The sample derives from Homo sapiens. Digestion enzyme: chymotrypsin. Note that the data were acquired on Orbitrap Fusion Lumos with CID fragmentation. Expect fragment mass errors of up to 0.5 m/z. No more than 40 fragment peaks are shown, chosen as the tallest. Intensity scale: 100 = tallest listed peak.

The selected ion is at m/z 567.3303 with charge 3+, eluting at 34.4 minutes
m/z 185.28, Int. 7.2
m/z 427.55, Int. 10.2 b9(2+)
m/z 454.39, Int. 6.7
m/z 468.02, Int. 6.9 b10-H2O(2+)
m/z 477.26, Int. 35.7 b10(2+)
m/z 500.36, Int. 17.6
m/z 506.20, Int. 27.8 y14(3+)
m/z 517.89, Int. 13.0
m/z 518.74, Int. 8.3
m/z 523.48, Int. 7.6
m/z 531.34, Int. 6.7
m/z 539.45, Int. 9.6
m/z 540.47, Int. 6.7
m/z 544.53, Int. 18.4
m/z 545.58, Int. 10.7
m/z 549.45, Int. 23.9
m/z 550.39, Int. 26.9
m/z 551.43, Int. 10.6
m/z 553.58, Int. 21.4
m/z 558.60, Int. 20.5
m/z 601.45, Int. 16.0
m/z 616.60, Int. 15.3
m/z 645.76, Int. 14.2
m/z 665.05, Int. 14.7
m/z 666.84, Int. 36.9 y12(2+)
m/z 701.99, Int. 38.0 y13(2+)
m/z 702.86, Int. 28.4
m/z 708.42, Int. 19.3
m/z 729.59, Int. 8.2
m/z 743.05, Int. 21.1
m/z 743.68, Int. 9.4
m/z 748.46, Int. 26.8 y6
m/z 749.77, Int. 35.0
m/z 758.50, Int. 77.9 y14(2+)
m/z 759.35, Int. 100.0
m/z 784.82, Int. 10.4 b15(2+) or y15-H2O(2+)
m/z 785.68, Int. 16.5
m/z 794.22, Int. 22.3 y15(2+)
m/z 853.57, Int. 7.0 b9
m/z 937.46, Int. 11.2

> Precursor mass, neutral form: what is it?
Taking the proton mass 1.00728 off the m/z and then multiplying by 3 gives 1698.969 Da.

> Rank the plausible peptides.
IAIATGGRIVPRFSEL
Confidence in the match: 99%

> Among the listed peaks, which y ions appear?
y6, y12, y13, y14 and y15.